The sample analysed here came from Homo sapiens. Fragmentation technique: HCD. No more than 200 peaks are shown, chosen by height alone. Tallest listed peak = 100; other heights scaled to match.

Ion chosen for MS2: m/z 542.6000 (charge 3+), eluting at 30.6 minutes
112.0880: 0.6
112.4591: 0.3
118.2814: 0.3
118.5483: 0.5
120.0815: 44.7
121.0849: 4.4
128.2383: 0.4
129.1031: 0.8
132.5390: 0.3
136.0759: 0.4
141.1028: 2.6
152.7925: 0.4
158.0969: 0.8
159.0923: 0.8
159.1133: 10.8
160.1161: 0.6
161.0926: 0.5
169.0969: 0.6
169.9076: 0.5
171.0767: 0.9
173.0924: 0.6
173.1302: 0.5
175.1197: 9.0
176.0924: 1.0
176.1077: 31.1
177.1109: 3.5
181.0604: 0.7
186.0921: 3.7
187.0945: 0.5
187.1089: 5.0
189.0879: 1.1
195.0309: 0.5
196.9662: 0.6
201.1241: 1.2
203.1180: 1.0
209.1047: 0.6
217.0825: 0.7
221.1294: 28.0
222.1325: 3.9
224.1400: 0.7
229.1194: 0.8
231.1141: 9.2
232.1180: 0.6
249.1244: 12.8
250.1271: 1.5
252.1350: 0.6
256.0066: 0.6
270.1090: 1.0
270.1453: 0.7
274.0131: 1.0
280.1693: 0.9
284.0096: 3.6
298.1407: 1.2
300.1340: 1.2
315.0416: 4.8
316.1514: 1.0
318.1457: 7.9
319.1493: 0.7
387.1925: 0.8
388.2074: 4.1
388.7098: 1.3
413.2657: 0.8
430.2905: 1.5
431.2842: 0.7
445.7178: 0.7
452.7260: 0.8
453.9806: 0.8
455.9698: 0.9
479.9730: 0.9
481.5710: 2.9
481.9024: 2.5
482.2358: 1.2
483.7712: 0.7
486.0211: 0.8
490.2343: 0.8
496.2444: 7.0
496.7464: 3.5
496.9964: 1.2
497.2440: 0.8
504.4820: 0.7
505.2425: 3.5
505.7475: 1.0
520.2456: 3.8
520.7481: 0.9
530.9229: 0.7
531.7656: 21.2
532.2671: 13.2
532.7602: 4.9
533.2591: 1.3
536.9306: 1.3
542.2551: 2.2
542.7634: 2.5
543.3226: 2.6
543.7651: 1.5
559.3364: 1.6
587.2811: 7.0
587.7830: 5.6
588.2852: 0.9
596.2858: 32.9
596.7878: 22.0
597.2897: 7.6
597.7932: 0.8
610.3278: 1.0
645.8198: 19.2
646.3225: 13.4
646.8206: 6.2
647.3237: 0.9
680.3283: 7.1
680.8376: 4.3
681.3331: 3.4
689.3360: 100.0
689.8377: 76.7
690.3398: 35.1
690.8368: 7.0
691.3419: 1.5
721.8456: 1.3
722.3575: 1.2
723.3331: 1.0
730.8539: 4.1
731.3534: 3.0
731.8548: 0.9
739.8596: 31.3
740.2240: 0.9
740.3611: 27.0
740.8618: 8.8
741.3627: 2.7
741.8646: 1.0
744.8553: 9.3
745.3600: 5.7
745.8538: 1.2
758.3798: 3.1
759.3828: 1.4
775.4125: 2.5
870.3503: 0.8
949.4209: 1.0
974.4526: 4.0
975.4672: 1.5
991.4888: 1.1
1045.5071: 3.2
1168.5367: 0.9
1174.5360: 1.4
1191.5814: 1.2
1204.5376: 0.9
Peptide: FTSVEASESEEVRR, probability 0.99
Modifications: none | Calculated mass: 1624.7693 Da | Error: +5.5 ppm | Backbone bonds with an ion: 11 of 13 | Neutral mass: 1624.778 Da
Fragment matches: immonium R-NH3 (112.0880); immonium F (120.0815); immonium F 13C (121.0849); int SV-CO (159.1133); int SV-CO 13C (160.1161); int TS-CO (161.0926); int SV-H2O (169.0969); int TS-H2O (171.0767); y1 (175.1197); int SV (187.1089); int TS (189.0879); int VE-CO (201.1241); int SE (217.0825); a2 (221.1294); a2 13C (222.1325); int VE (229.1194); b2-H2O (231.1141); b2-H2O 13C (232.1180); b2 (249.1244); b2 13C (250.1271); y4²⁺ (280.1693); int SVE-H2O (298.1407); int SVE (316.1514); b3-H2O (318.1457); b3-H2O 13C (319.1493); y6²⁺ (388.2074); y6²⁺ 13C (388.7098); y3-NH3 (413.2657); y3 (430.2905); y7²⁺ (452.7260); y8²⁺ (496.2444); y8²⁺ 13C (496.7464); y8²⁺ 13C2 (497.2440); y9²⁺ (531.7656); y9²⁺ 13C (532.2671); prec-NH3³⁺ (536.9306); y4 (559.3364); y10-H2O²⁺ (587.2811); y10-H2O²⁺ 13C (587.7830); y10-H2O²⁺ 13C2 (588.2852); y10²⁺ (596.2858); y10²⁺ 13C (596.7878); y10²⁺ 13C2 (597.2897); y10²⁺ 13C3 (597.7932); y11²⁺ (645.8198); y11²⁺ 13C (646.3225); y11²⁺ 13C2 (646.8206); y11²⁺ 13C3 (647.3237); y12-H2O²⁺ (680.3283); y12²⁺ (689.3360); y12²⁺ 13C (689.8377); y12²⁺ 13C2 (690.3398); y12²⁺ 13C3 (690.8368); y13-H2O²⁺ (730.8539); y13-H2O²⁺ 13C (731.3534); y13-H2O²⁺ 13C2 (731.8548); y13²⁺ (739.8596); y13²⁺ 13C (740.3611); y13²⁺ 13C2 (740.8618); y13²⁺ 13C3 (741.3627); y6-NH3 (758.3798); y6-NH3 13C (759.3828); y6 (775.4125); y8-NH3 (974.4526); y8 (991.4888); y9-NH3 (1045.5071); y10-NH3 (1174.5360)